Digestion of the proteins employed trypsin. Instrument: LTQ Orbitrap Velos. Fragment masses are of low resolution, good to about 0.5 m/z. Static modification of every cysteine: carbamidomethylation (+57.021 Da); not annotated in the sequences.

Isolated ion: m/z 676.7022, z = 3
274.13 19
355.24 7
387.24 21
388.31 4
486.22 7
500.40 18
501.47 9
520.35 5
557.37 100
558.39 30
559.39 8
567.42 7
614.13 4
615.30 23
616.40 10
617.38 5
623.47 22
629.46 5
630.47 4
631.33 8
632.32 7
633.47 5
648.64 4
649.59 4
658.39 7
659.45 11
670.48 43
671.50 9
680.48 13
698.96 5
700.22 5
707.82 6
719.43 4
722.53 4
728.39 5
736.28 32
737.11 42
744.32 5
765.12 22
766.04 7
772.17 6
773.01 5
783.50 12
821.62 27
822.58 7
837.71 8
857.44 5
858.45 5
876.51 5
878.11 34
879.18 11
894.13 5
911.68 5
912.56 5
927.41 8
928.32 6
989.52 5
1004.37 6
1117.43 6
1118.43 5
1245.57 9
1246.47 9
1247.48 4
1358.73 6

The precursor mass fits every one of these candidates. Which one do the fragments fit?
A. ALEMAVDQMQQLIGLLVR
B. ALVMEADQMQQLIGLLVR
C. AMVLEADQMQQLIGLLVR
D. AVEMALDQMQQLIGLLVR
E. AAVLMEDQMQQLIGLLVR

Option E: AAVLMEDQMQQLIGLLVR. Count of matched b and y ions: 16 for A, 16 for B, 16 for C, 16 for D and 21 for E.

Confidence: 0.99
Ions assigned: 274.13: y2, 355.24: b4, 387.24: y3, 388.31: y3 isotope, 486.22: b5, 500.40: y4, 520.35: y9++, 557.37: y5, 558.39: y5 isotope, 615.30: b6, 616.40: b6 isotope, 623.47: b11++, 670.48: y6, 671.50: y6 isotope, 736.28: b13++, 765.12: b14++, 783.50: y7, 821.62: b15++, 837.71: y14++, 858.45: b8, 878.11: b16++, 894.13: y15++, 911.68: y8, 927.41: b17++, 989.52: b9, 1117.43: b10, 1245.57: b11, 1246.47: b11 isotope, 1358.73: b12